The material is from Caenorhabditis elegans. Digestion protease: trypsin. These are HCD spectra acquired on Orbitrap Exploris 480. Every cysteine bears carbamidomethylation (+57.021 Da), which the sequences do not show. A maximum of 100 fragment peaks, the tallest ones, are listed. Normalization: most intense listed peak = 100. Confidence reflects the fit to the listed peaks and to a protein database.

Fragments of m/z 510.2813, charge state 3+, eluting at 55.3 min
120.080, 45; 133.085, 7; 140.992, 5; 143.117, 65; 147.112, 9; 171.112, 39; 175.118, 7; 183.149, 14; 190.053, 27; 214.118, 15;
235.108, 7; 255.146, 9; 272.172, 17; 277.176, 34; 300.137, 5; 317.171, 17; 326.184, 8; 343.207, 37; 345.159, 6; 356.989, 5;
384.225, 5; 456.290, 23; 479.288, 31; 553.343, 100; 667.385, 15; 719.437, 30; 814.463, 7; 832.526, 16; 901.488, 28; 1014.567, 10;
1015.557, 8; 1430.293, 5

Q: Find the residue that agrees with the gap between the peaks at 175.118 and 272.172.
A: Gap: 97.054 | Match: proline (P) | Residue mass: 97.053

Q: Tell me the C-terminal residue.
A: R = arginine.

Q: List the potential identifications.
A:
  AVVNMISFNPIAPR (confidence 0.99)

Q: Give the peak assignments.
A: 120.08 [imm F]; 143.12 [a_2]; 171.11 [b_2]; 175.12 [y_1]; 214.12 [internal VN]; 235.11 [internal SF]; 255.15 [y_2-17]; 272.17 [y_2]; 277.18 [y_5^2]; 326.18 [y_3-17]; 343.21 [y_3]; 345.16 [internal VNM]; 384.23 [b_4]; 456.29 [y_4]; 553.34 [y_5]; 667.39 [y_6]; 814.46 [y_7]; 901.49 [y_8]; 1014.57 [y_9]